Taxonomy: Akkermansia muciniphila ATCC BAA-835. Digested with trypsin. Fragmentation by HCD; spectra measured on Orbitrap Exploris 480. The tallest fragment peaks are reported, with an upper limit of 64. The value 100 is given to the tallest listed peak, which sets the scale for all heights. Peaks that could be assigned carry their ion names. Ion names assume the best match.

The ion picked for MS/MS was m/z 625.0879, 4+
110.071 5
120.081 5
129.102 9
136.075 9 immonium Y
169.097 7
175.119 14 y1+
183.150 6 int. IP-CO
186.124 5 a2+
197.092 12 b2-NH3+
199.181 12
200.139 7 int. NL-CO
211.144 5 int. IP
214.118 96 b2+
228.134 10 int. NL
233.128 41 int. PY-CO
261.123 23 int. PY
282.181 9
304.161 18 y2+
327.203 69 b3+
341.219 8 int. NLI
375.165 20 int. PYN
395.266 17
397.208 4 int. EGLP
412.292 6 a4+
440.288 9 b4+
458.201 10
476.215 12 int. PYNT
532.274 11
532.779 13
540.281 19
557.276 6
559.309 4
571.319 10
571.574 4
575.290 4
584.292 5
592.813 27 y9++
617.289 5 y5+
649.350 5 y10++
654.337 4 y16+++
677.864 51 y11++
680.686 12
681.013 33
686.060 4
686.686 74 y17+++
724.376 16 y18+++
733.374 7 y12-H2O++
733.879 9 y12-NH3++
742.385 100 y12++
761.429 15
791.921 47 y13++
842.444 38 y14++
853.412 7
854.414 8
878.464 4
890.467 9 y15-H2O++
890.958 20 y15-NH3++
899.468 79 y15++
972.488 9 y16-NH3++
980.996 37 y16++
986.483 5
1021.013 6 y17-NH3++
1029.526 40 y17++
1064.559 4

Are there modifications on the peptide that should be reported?
No, none.

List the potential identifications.
VNLIPYNTVEGLPWKRPSEER [99%]

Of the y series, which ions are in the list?
y1, y2, y5, y9, y10, y11, y12, y13, y14, y15, y16, y17 and y18.